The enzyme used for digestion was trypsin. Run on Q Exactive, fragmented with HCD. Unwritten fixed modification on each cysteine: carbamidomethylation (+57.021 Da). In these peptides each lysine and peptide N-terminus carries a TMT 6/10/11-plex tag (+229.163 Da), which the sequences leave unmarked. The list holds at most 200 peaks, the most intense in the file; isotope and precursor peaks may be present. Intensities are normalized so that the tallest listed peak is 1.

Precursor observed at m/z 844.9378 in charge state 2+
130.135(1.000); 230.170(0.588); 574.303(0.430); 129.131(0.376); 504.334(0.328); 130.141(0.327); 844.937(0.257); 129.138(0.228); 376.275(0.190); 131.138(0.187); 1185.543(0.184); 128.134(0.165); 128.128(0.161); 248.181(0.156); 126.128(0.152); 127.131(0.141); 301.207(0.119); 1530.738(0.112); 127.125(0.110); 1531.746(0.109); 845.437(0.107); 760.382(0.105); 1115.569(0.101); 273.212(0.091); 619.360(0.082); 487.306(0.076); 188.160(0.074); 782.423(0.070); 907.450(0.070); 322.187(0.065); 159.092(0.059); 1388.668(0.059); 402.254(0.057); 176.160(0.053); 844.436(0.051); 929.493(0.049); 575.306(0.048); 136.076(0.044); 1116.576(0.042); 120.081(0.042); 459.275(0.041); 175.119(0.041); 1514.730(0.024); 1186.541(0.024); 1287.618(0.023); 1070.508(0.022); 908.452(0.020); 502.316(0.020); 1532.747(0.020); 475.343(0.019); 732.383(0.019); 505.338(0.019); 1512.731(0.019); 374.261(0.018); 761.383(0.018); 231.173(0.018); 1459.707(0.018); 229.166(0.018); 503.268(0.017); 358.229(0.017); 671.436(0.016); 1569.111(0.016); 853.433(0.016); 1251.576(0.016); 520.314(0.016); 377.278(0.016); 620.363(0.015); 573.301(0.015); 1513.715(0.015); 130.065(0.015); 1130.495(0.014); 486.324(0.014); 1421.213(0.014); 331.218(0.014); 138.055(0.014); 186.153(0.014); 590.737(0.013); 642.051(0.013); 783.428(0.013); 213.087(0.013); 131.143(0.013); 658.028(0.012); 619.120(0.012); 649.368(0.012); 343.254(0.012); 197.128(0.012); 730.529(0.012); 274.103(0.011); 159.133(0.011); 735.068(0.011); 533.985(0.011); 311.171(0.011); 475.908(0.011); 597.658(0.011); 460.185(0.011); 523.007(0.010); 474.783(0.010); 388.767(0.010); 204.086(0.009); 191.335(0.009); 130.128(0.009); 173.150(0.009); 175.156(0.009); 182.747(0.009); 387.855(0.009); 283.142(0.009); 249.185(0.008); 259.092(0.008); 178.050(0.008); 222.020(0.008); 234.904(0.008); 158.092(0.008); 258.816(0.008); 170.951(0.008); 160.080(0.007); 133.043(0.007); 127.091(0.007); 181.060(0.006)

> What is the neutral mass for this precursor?
The neutral mass is 1687.861 Da, from (m/z − 1.00728) × 2.

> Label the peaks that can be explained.
376.275 [y1], 504.334 [y2], 619.360 [y3], 782.423 [y4], 929.493 [y5], 1115.569 [y6], 1287.618 [y8], 1388.668 [y9], 301.207 [b1], 402.254 [b2], 459.275 [b3], 574.303 [b4], 760.382 [b5], 907.450 [b6], 1070.508 [b7], 1185.543 [b8], 486.324 [y2-H2O], 487.306 [y2-NH3], 273.212 [a1], 374.261 [a2], 732.383 [a5], 844.937 [prec²⁺], 274.103 [internal TGD], 460.185 [internal TGDW], 120.081 [F immonium], 136.076 [Y immonium], 159.092 [W immonium], 230.170 [whole tag], 126.128 [reporter ion], 127.125 [reporter ion], 127.131 [reporter ion], 128.128 [reporter ion], 128.134 [reporter ion], 129.131 [reporter ion], 129.138 [reporter ion], 130.128 [reporter ion], 130.135 [reporter ion], 130.141 [reporter ion], 131.138 [reporter ion], 131.143 [reporter ion], 231.173 [whole tag isotope], 377.278 [y1 isotope], 505.338 [y2 isotope], 575.306 [b4 isotope], 620.363 [y3 isotope], 761.383 [b5 isotope], 783.428 [y4 isotope], 845.437 [prec²⁺ isotope], 908.452 [b6 isotope], 1116.576 [y6 isotope], 1186.541 [b8 isotope]

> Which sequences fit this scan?
* ATGDWFYDQK [0.99]

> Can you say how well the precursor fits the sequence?
Referenced to the computed m/z of 844.9379, the error is -0.1 ppm.

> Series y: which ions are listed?
y1, y2, y3, y4, y5, y6, y8 and y9.

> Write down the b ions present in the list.
b1, b2, b3, b4, b5, b6, b7 and b8.